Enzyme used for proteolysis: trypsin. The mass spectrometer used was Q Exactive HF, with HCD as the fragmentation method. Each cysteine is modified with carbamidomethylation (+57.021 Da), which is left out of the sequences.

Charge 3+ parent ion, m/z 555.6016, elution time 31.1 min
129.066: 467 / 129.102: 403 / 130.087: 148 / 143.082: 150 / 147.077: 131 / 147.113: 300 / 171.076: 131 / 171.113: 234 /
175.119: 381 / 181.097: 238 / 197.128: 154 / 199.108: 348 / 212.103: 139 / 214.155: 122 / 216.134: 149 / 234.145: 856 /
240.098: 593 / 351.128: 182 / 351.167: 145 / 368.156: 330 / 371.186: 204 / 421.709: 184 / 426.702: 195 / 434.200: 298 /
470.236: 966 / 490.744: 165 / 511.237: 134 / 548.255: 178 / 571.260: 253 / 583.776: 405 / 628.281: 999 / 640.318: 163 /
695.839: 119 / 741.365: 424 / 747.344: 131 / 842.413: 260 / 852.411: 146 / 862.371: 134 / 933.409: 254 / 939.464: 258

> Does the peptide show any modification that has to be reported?
None.

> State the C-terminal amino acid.
It is lysine (K).

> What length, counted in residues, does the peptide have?
Peptide length = 14 residues.

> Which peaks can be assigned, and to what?
m/z 147.11: y1
m/z 234.15: y2
m/z 490.74: y8++
m/z 548.26: y9++
m/z 583.78: y10++
m/z 640.32: y11++
m/z 129.10: y1-H2O
m/z 130.09: y1-NH3
m/z 216.13: y2-H2O
m/z 695.84: y12-NH3++
m/z 240.10: b2-H2O
m/z 368.16: b3-H2O

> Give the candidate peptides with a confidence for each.
EQQLADQSRPYDSK
Confidence: 99%
Competing matches: none

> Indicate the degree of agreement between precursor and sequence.
m/z calculated: 555.6007. Resulting error: +1.7 ppm.

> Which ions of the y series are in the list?
y1, y2, y8, y9, y10 and y11.

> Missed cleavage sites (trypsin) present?
No.

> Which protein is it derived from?
Myosin-1 (myo-1, P02567, Caenorhabditis elegans), residues 19 to 32.